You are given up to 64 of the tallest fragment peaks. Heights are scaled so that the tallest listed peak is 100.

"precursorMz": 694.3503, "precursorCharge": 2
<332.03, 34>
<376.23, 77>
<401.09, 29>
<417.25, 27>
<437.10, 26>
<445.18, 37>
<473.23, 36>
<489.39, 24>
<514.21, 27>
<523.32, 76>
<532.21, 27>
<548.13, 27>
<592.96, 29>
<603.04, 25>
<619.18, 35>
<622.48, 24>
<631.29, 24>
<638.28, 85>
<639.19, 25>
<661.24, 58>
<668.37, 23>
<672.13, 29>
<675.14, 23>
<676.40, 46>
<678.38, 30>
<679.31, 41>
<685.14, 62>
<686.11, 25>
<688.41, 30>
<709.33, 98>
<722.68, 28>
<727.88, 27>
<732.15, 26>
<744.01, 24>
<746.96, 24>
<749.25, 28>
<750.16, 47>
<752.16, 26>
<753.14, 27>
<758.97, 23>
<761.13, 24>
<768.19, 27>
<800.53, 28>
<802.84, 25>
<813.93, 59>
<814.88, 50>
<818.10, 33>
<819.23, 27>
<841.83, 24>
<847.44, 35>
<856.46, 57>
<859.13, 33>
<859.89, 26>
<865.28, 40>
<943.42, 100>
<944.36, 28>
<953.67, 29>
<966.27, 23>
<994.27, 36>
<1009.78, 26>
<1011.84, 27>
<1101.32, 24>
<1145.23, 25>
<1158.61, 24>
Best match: SDEISFADFK(tmt) (99%)
PTMs: a TMT 6/10/11-plex tag on K10
Calculated monoisotopic mass: 1386.6870 Da
Backbone bonds with an ion: 7 of 9
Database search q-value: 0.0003
Protein match: Rab3 GTPase-activating protein catalytic subunit (RAB3GAP1, Q15042)
Species: Homo sapiens
Fragment annotation: {"332.03": "b3", "376.23": "y1", "445.18": "b4", "514.21": "b5-H2O", "523.32": "y2", "532.21": "b5", "638.28": "y3", "639.19": "y3 isotope", "661.24": "b6-H2O", "679.31": "b6", "685.14": "parent-H2O++", "709.33": "y4", "750.16": "b7", "856.46": "y5", "865.28": "b8", "943.42": "y6", "944.36": "y6 isotope"}

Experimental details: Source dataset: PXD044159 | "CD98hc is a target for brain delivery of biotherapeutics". The sample comes from Homo sapiens. Protease: trypsin. Run on Orbitrap Fusion, fragmented with CID. Fragments were measured at unit resolution, so match them within 0.5 m/z.